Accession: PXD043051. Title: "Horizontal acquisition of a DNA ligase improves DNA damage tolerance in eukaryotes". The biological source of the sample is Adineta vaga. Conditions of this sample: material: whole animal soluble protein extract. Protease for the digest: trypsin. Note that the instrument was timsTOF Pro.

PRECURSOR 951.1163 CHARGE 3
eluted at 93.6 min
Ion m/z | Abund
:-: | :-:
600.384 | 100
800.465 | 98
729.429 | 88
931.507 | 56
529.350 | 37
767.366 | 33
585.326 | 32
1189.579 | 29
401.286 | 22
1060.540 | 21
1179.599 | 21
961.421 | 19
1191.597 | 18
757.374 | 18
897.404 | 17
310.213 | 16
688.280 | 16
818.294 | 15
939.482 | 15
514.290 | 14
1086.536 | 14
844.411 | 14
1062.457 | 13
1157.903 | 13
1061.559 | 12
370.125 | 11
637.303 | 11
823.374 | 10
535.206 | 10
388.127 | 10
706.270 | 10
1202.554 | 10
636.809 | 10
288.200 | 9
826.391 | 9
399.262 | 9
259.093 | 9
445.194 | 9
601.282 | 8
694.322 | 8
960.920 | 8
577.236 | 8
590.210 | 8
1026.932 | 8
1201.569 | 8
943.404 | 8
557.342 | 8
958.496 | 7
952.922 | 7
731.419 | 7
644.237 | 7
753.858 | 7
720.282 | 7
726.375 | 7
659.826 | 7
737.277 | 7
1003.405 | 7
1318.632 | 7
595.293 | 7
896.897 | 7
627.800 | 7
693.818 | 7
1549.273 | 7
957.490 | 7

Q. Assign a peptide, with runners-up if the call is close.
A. {"LTLADAGDSIEDANFEEEMAEAQLLR": "near certain"}

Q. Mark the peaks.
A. 288.200 y2; 401.286 y3; 529.350 y4; 600.384 y5; 729.429 y6; 800.465 y7; 931.507 y8; 1060.540 y9; 1189.579 y10; 595.293 y10 2+; 1318.632 y11; 659.826 y11 2+; 399.262 b4; 514.290 b5; 585.326 b6; 757.374 b8; 844.411 b9; 957.490 b10; 1086.536 b11; 1201.569 b12; 310.213 b3-H2O; 826.391 b9-H2O; 939.482 b10-H2O; 259.093 internal-EE; 445.194 internal-DSIE; 535.206 internal-FEEE; 958.496 b10 isotope

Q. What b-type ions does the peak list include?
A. b4, b5, b6, b8, b9, b10, b11 and b12.

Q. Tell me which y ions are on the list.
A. y2, y3, y4, y5, y6, y7, y8, y9, y10 and y11.

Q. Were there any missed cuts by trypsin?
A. Zero.